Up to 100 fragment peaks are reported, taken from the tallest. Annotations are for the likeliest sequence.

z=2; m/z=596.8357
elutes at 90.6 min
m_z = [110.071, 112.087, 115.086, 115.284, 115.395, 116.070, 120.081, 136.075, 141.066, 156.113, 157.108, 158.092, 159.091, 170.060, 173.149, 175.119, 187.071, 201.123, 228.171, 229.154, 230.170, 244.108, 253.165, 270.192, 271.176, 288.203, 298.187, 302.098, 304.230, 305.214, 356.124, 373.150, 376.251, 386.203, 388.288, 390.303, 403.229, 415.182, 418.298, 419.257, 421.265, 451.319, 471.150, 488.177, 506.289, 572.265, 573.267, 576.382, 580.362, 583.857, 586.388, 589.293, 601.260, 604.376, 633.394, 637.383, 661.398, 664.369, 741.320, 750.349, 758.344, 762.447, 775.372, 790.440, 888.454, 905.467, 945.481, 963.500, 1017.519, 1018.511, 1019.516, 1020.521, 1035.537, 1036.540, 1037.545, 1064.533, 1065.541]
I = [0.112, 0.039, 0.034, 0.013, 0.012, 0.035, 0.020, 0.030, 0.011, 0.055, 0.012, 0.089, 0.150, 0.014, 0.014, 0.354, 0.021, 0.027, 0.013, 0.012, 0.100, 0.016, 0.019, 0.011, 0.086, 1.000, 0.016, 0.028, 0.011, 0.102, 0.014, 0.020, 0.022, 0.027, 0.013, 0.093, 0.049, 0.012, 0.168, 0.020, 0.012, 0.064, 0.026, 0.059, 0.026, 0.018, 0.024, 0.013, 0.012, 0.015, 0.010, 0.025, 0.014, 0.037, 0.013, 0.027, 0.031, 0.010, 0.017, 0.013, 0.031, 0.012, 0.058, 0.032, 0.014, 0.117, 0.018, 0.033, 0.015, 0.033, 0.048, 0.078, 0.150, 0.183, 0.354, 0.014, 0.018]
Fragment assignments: 175.119 y1+ | 288.203 y2+ | 403.229 y3+ | 589.293 y5+ | 775.372 y6+ | 418.298 b1+ | 604.376 b2+ | 661.398 b3+ | 790.440 b4+ | 905.467 b5+ | 157.108 y1-H2O+ | 158.092 y1-NH3+ | 270.192 y2-H2O+ | 271.176 y2-NH3+ | 386.203 y3-NH3+ | 572.265 y5-NH3+ | 758.344 y6-NH3+ | 390.303 a1+ | 576.382 a2+ | 762.447 a4+ | 187.071 int(GE) | 244.108 int(WG) | 302.098 int(GED) | 373.150 int(WGE) | 415.182 int(GEDL) | 488.177 int(WGED) | 112.087 immonium R-NH3 | 159.091 immonium W | 305.214 intact tag
Candidate: (+304.21)-IWGEDLR - confident
Molecular formula: C48[13C]7H86N12[15N]2O15 | Calculated monoisotopic mass: 1191.6573 Da | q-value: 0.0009 | From protein: Nicotinamide phosphoribosyltransferase (NAMPT, P43490) | Species: Homo sapiens | Precursor neutral mass: 1191.657 Da | Residues the ladder does not order: none

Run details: organism=Homo sapiens. Digestion enzyme: trypsin. Instrument = Orbitrap Exploris 480; fragmentation = HCD.